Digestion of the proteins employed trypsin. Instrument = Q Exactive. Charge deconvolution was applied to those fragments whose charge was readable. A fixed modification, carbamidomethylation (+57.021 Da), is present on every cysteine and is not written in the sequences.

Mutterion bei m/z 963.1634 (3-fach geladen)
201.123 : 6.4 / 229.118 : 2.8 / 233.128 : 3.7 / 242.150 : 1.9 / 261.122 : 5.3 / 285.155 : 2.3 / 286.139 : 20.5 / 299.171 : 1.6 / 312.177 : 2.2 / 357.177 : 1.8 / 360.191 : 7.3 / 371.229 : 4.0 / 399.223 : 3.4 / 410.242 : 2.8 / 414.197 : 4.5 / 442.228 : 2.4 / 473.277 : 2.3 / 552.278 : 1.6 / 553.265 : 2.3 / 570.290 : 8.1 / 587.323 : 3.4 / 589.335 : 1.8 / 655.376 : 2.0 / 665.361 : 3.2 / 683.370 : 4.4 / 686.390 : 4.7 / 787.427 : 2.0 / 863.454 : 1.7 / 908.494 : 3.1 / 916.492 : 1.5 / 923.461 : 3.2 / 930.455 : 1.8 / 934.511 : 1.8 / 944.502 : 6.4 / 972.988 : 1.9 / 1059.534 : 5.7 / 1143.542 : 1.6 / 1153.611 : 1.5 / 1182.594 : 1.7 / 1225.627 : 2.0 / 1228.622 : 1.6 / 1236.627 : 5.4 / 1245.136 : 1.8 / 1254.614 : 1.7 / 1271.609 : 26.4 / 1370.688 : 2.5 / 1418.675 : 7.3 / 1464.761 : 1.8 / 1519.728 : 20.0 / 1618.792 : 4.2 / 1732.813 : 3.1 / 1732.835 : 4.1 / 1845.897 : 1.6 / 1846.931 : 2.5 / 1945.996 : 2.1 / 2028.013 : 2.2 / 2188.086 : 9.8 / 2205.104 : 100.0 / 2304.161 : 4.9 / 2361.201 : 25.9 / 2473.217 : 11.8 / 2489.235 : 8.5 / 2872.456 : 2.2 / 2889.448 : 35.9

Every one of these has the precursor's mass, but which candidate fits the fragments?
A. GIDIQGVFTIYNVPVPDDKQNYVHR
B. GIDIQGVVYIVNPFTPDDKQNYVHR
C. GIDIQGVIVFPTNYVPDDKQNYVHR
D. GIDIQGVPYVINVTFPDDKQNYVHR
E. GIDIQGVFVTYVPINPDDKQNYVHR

Answer: D
The counts of b and y ions that match are 13 for A, 13 for B, 15 for C, 18 for D and 12 for E.

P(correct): 0.99
Explained peaks: {"201.123": "int VT", "229.118": "int ID", "233.128": "int PY-CO", "242.150": "int IQ", "261.122": "int PY", "285.155": "int QGV", "286.139": "b3", "299.171": "int IQG", "312.177": "y2", "357.177": "int DIQ", "360.191": "int VPY", "371.229": "a4", "399.223": "b4", "414.197": "int DIQG", "473.277": "int PYVI", "655.376": "a7", "665.361": "b7-H2O", "683.370": "b7", "686.390": "int PYVINV", "923.461": "y15^2", "944.502": "y7", "972.988": "y16^2", "1059.534": "y8", "1236.627": "y21-NH3^2", "1245.136": "y21^2", "1271.609": "y10", "1418.675": "y11", "1519.728": "y12", "1618.792": "y13", "1732.835": "y14", "2188.086": "y18-NH3", "2205.104": "y18", "2304.161": "y19", "2361.201": "y20", "2489.235": "y21"}